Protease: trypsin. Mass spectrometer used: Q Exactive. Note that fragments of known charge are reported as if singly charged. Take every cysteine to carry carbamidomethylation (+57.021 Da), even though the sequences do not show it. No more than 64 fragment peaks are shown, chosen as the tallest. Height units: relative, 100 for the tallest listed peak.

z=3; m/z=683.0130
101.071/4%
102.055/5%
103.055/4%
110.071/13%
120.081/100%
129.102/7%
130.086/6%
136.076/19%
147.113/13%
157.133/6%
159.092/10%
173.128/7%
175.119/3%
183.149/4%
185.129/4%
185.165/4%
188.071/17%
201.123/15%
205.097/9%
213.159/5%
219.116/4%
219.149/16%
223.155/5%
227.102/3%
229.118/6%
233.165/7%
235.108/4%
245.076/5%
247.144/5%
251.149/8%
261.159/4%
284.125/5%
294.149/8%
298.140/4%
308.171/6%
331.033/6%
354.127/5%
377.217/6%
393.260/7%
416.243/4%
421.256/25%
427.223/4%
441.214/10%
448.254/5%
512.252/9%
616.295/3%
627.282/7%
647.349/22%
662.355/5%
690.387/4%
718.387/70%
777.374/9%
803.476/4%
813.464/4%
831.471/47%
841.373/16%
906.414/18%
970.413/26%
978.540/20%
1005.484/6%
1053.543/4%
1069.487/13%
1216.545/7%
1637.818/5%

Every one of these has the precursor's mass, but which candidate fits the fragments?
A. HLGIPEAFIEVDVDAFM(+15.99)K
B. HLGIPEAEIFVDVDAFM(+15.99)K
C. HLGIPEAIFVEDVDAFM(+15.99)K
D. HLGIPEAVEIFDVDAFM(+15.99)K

C; HLGIPEAIFVEDVDAFM(+15.99)K. Tally of matched b and y ions: 13 for A, 11 for B, 17 for C and 11 for D.

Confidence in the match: almost certain, 99%
Fragment ions: {"imm. F": 120.081, "b7": 718.387, "b8": 831.471, "y8": 970.413, "b4": 421.256, "b6": 647.349, "b9": 978.540, "y8-CH4SO": 906.414, "y7": 841.373, "internal FV-CO": 219.149, "internal VE-CO": 201.123, "imm. H": 110.071, "y1": 147.113, "y9": 1069.487, "y3": 441.214, "y4": 512.252, "y7-CH4SO": 777.374, "y2": 294.149, "b2": 251.149, "y1-H2O": 129.102, "y10": 1216.545, "internal IF-CO": 233.165, "y5": 627.282, "a4": 393.260, "internal VE": 229.118, "y9-CH4SO": 1005.484, "y1-NH3": 130.086, "b3": 308.171, "internal AI-CO": 157.133, "y3-CH4SO": 377.217, "internal ED": 245.076, "imm. E": 102.055, "internal FV": 247.144, "a2": 223.155, "y4-CH4SO": 448.254, "internal AI": 185.129, "internal IF": 261.159, "a7": 690.387, "b8-H2O": 813.464, "b8(2+)": 416.243, "a8": 803.476, "internal PEA": 298.140, "internal PE": 227.102}